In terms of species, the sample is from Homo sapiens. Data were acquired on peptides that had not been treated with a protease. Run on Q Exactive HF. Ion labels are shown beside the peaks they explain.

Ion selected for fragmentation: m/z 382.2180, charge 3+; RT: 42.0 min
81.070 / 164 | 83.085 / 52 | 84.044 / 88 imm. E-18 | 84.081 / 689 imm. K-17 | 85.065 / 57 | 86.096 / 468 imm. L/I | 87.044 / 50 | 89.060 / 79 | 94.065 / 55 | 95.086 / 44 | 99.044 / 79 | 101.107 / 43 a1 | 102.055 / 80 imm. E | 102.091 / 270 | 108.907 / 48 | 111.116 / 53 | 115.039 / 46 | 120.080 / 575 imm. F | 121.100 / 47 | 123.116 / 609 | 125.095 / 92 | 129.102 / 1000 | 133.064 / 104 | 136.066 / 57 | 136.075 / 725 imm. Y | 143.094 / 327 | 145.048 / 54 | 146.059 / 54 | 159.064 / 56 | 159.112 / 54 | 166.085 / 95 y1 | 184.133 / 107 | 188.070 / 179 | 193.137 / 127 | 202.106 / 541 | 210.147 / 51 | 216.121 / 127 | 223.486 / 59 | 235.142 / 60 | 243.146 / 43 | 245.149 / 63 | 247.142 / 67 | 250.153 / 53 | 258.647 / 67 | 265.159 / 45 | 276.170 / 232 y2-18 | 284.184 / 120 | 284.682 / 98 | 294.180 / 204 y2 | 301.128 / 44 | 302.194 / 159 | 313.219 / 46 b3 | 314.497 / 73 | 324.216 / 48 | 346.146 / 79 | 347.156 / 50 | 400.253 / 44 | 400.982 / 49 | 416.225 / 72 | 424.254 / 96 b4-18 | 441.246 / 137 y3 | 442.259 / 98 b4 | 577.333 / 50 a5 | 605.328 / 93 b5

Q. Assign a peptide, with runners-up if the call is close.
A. KALEYVFKF
Est. probability: 99%
Next best: none in contention

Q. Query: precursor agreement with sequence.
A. The computed m/z is 382.2182; the error is therefore -0.6 ppm.

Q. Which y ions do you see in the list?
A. y1, y2 and y3.